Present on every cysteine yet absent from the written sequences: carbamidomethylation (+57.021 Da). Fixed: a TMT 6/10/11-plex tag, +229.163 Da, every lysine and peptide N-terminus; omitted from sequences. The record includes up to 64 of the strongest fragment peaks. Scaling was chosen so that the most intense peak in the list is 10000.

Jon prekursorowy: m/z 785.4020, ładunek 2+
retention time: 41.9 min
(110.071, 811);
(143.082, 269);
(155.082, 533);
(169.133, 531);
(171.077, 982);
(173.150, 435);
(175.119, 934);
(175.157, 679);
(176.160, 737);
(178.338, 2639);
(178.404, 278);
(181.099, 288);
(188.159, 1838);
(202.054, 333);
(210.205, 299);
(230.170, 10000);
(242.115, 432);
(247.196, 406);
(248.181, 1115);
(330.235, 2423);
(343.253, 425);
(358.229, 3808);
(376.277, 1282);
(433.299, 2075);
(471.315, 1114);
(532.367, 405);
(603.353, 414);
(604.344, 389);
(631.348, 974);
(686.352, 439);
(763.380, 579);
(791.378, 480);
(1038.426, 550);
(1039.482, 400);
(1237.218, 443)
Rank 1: QLCCCSVGK
Confidence in the match: high, 99%
Modifications: only the fixed ones; Molecular formula: C58[13C]8H114N16[15N]2O19S3; Monoisotopic mass: 1568.7879 Da; Intensity explained: 59%; Bond coverage: 7 of 8; Measured neutral mass: 1568.789 Da; Order not shown by the fragments: C5-S6
Marked peaks:
230.170 intact tag
330.235 a1
358.229 b1
376.277 y1
433.299 y2
471.315 b2
532.367 y3
603.353 a3
631.348 b3
763.380 a4
791.378 b4

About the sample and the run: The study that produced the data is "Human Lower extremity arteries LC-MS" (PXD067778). The sample analysed here came from Homo sapiens. Recorded for this sample: material: lower extremity artery. Proteolysis: trypsin. The mass spectrometer used was TripleTOF 5600, with HCD as the fragmentation method.